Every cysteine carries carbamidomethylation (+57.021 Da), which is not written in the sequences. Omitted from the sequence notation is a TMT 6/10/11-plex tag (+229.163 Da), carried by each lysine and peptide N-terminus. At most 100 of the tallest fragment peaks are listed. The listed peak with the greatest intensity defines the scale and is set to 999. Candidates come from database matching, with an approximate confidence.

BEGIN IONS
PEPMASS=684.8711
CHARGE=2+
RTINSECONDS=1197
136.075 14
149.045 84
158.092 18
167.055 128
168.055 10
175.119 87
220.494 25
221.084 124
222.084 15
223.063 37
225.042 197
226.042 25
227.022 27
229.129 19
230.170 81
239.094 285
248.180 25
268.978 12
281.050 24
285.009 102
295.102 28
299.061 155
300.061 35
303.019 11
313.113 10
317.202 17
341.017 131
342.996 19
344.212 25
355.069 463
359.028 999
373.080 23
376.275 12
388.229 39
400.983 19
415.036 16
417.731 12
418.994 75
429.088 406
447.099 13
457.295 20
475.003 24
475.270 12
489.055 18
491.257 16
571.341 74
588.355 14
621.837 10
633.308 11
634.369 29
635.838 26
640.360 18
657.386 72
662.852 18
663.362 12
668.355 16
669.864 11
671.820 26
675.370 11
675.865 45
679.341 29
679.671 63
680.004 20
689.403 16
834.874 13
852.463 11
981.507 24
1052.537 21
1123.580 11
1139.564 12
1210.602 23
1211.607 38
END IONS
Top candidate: SGTLTYEAAAR (highly likely, 90%)
Monoisotopic mass: 1367.7248 Da
Precursor error: +2.1 ppm
Explained intensity: 9%
Backbone bonds with an ion: 9 of 10
Precursor neutral mass: 1367.728 Da
Annotation: 175.119 (y_1), 230.170 (cleaved tag), 675.865 (parent-H2O++), 388.229 (y_4), 981.507 (b_7), 1052.537 (b_8), 229.129 (y_2-NH3), 158.092 (y_1-NH3), 317.202 (b_1), 689.403 (b_5), 136.075 (imm. Y), 588.355 (b_4), 475.270 (b_3), 1123.580 (b_9), 852.463 (b_6)

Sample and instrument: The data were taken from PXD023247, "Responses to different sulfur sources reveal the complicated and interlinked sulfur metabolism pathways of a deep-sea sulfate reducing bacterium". The sample was obtained from Oceanidesulfovibrio marinus. Sample details: run type: fraction series; strain: CS1; material: cells. Cleaved with trypsin. The instrument was Q Exactive Plus, and the fragmentation method was HCD.